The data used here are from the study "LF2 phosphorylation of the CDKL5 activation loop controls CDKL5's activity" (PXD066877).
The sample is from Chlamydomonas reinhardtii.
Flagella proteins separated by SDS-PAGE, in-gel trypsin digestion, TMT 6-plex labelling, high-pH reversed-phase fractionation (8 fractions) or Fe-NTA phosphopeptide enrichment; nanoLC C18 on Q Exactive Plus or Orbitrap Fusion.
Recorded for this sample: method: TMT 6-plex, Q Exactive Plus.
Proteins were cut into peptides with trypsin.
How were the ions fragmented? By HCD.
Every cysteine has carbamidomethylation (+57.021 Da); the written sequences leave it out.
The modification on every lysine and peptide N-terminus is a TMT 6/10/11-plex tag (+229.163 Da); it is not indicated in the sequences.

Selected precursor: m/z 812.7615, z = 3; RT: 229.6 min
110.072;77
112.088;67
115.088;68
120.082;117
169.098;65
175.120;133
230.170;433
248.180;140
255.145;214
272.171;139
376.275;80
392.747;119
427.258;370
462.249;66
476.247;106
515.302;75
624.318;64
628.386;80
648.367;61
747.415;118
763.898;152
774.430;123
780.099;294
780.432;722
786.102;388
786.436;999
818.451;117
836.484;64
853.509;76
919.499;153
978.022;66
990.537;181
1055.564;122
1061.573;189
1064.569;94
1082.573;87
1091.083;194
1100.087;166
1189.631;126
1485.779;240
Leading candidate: PSTLRS(+79.97)PAQQAATASFAGLPR
Confidence: high, 99%
Formula: C100[13C]4H172N30[15N]O34P; Precursor mass error: +4.2 ppm; Explained intensity: 59%; Bond coverage: 12 of 20; Residues whose order the peaks leave open: P1-T3, P7-Q9, S15-L19
Peak identities: 112.088 imm. R-NH3 | 120.082 imm. F | 169.098 internal PA | 175.120 y1 | 230.170 whole tag | 255.145 y2-NH3 | 272.171 y2 | 392.747 b5²⁺ | 427.258 b6-H3PO4²⁺ | 476.247 b6²⁺ | 515.302 b3 | 624.318 b9²⁺ | 628.386 b4 | 747.415 y7 | 780.099 p-H3PO4³⁺ | 780.432 p-H3PO4³⁺ iso1 | 818.451 y8 | 853.509 b6-H3PO4 | 919.499 y9 | 990.537 y10 | 1061.573 y11 | 1189.631 y12 | 1485.779 y15